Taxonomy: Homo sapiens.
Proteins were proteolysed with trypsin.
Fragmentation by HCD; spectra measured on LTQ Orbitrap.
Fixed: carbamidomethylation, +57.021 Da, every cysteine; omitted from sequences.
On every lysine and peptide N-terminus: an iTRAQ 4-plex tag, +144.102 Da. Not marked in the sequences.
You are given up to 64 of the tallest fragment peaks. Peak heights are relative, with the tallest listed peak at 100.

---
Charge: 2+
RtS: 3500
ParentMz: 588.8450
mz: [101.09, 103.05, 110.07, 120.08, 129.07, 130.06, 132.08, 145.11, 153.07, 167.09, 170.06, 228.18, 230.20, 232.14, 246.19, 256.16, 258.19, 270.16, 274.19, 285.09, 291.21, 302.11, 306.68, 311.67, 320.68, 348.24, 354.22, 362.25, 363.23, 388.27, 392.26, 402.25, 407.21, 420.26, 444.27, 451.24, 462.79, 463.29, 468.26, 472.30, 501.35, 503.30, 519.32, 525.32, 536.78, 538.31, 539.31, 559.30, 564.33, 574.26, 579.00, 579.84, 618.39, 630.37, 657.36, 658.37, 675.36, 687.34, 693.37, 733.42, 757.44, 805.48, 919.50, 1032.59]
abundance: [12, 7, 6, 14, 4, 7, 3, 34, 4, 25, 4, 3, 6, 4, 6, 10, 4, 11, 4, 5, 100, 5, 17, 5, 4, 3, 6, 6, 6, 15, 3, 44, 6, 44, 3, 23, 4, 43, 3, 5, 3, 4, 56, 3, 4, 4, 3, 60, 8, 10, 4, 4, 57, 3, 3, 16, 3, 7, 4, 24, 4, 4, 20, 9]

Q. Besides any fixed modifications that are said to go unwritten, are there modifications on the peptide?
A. No, nothing to report.

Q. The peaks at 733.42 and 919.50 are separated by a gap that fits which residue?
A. The spacing comes out at 186.08. That corresponds to tryptophan (W), residue mass 186.08.

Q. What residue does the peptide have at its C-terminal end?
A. Lysine [K].

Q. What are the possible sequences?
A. IWDVVEK (0.99)

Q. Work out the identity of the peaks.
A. 145.11 is tag ion, 230.20 is a1, 258.19 is b1, 274.19 is y1-NH3, 291.21 is y1, 302.11 is WD internal, 402.25 is y2-H2O, 420.26 is y2, 444.27 is b2, 451.24 is y6-H2O 2+, 519.32 is y3, 559.30 is b3, 579.84 is precursor-H2O 2+, 618.39 is y4, 630.37 is a4, 658.37 is b4, 733.42 is y5, 757.44 is b5, 919.50 is y6

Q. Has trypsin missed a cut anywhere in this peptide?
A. None were missed.

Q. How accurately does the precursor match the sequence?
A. Computed m/z 588.8470, giving -3.4 ppm error.

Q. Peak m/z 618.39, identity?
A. The identity of the m/z 618.39 peak is y4: the last 4 residues (VVEK), charge 1+.

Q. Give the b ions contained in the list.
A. b1, b2, b3, b4 and b5.